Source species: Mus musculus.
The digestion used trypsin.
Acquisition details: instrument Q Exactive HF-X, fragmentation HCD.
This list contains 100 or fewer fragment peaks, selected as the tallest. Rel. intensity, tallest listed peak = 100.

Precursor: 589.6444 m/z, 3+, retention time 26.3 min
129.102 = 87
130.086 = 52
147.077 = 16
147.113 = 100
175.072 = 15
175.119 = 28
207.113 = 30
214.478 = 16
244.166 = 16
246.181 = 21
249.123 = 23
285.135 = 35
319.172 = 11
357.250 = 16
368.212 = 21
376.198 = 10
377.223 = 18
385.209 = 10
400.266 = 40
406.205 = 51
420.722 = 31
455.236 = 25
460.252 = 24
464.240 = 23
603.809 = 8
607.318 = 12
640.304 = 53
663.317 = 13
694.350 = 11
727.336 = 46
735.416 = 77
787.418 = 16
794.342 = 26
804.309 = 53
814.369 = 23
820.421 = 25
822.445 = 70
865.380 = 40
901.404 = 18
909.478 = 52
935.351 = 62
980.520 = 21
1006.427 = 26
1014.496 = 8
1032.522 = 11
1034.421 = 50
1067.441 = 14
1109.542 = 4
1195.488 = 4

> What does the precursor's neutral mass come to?
By the relation M = (m/z − 1.00728) × 3, M is 1765.911 Da.

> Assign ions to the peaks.
| m/z | ion |
|---|---|
| 129.102 | y1-H2O |
| 130.086 | y1-NH3 |
| 147.077 | SS-CO internal |
| 147.113 | y1 |
| 175.072 | SS internal |
| 249.123 | a2 |
| 368.212 | y6++ |
| 385.209 | b6-H2O++ |
| 400.266 | y3 |
| 420.722 | b7-H2O++ |
| 464.240 | b8-H2O++ |
| 603.809 | y11++ |
| 735.416 | y6 |
| 787.418 | b6 |
| 822.445 | y7 |
| 909.478 | y8 |
| 980.520 | y9 |
| 1014.496 | b9-H2O |
| 1032.522 | b9 |

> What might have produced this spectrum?
EFRKPEASSFSTPRK
Est. probability: 0.99

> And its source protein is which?
Ribosomal L1 domain-containing protein 1 (Rsl1d1, Q8BVY0), residues 418 to 432.

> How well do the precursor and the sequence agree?
Since the calculated m/z is 589.6443, the error works out to +0.1 ppm.